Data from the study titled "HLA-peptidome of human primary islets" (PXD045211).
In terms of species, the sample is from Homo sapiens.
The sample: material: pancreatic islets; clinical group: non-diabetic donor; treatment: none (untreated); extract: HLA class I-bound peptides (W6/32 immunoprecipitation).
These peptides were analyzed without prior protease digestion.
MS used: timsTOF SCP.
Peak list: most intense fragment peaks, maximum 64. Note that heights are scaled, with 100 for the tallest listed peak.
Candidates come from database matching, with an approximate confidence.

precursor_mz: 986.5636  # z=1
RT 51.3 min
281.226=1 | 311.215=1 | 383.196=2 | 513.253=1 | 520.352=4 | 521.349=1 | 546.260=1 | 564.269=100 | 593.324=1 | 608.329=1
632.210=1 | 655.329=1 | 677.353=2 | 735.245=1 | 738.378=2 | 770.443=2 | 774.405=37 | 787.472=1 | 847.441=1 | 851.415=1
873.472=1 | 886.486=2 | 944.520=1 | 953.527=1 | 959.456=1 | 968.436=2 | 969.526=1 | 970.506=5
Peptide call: LVPLPPSTY (99%)
Modifications: none; Formula: C48H75N9O13; Matched intensity: 85%; Backbone bonds with an ion: 5 of 8; From protein: Alpha-2-HS-glycoprotein (AHSG, P02765); Protein positions: 190-198; Organism: Homo sapiens; Stretches of unproven order: P6-Y9
Peak annotations: internal PPST at 383.196; b5 at 520.352; b5 iso1 at 521.349; y5-H2O at 546.260; y5 at 564.269; internal PLPPST at 593.324; y6 at 677.353; y7 at 774.405; b8-H2O at 787.472; y8 at 873.472; prec-NH3 at 969.526